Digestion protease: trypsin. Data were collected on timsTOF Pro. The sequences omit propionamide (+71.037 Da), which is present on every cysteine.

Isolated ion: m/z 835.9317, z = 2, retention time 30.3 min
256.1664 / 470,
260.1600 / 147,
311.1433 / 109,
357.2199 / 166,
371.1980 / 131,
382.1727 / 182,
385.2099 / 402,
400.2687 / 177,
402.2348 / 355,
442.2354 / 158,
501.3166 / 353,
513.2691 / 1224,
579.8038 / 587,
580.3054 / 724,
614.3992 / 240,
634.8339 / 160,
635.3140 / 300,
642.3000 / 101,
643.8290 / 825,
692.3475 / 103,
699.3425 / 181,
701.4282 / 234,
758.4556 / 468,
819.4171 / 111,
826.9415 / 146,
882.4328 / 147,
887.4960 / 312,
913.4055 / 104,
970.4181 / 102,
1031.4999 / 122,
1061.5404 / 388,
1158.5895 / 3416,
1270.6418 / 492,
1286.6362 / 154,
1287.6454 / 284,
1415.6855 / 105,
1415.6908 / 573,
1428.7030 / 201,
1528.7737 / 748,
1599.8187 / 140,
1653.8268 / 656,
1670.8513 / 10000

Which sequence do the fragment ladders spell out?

Precursor m/z 835.9317, charge 2+, neutral mass 1669.849 Da.

Stepping through the y ions from the C-terminus, beginning from water plus a proton (19.018):
y? 400.2687: +381.2509 = a gap, left open
y? 501.3166: +101.0479 = T
y? 614.3992: +113.0826 = L/I
y? 701.4282: +87.0290 = S
y? 758.4556: +57.0274 = G
y? 887.4960: +129.0404 = E
y? 1061.5404: +174.0444 = C(+71.04)
y? 1158.5895: +97.0491 = P
y? 1286.6362: +128.0467 = Q
y? 1415.6908: +129.0546 = E
y? 1528.7737: +113.0829 = L/I
y? 1599.8187: +71.0450 = A
Delta (MH+ - last y): 71.04 = A

From the N-terminus, the b series, with one proton (1.007) as its origin:
b? 256.1664: +255.1591 = a mass that would fit R + V
b? 385.2099: +129.0435 = E
b? 513.2691: +128.0592 = Q
b? 913.4055: +400.1364 = a gap, left open
b? 970.4181: +57.0126 = G

What the steps support is AALEQPCEGSLT[381.2509 Da]; they leave the rest open. Leu and Ile weigh the same, so both are written L.

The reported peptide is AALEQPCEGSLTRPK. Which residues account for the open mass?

RPK weighs 381.249, for the gap of 381.2509.
Peptide mass: 1669.846 Da (calculated).

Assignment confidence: 0.99
Explained peaks: 256.1664 (b3), 385.2099 (b4), 400.2687 (y3), 501.3166 (y4), 513.2691 (b5), 579.8038 (y10++), 580.3054 (y10++ isotope), 614.3992 (y5), 634.8339 (y11-H2O++), 635.3140 (y11-NH3++), 643.8290 (y11++), 699.3425 (y12-H2O++), 701.4282 (y6), 758.4556 (y7), 887.4960 (y8), 913.4055 (b8), 970.4181 (b9), 1061.5404 (y9), 1158.5895 (y10), 1286.6362 (y11), 1415.6908 (y12), 1528.7737 (y13), 1599.8187 (y14), 1670.8513 (parent)